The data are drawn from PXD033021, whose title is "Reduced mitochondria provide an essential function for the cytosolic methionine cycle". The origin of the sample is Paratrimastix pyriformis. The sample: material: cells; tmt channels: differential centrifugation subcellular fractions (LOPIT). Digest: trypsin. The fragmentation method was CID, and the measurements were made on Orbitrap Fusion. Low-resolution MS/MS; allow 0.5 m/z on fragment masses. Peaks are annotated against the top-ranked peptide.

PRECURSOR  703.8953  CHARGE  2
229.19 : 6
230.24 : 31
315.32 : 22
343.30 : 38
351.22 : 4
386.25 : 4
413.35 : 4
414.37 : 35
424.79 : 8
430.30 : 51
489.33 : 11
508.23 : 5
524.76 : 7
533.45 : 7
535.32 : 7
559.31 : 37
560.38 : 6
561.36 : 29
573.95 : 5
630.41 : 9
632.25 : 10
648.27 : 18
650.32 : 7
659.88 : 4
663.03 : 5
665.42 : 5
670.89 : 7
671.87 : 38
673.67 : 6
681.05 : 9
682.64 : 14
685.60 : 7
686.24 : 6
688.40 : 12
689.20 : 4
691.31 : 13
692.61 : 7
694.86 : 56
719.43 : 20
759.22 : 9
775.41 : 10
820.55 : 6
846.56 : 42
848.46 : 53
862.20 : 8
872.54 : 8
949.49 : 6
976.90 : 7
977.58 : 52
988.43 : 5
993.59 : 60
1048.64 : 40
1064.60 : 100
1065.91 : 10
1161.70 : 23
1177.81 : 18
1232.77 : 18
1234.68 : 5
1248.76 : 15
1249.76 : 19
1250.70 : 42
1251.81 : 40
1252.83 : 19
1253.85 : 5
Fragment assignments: y10 1064.60; y9 993.59; precursor-H2O++ 694.86; b6 848.46; b7 977.58; y4 430.30; y8 846.56; b8 1048.64; b1 343.30; y5 559.31; b2 414.37; b3 561.36; b9 1161.70; a1 315.32; b5 719.43; b10 1232.77; y6 688.40; b4-H2O 630.41; a3 533.45; y2-NH3 229.19; a6 820.55; y5 isotope 560.38; a7 949.49; y6 isotope 689.20; a2 386.25; y4-NH3 413.35
Suggested sequence: (+229.16)-LAFSAEEAIAR
Assignment confidence: very strong, 99%
Modifications: a TMT 6/10/11-plex tag on the N-terminus
Formula: C60[13C]4H104N15[15N]O19
Intensity explained: 62%
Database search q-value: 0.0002
Protein match: Pyruvate, phosphate dikinase (PPDK, A0SNX6)
Residues: 401-411
Neutral mass: 1405.776 Da
Order not shown by the fragments: S4-A5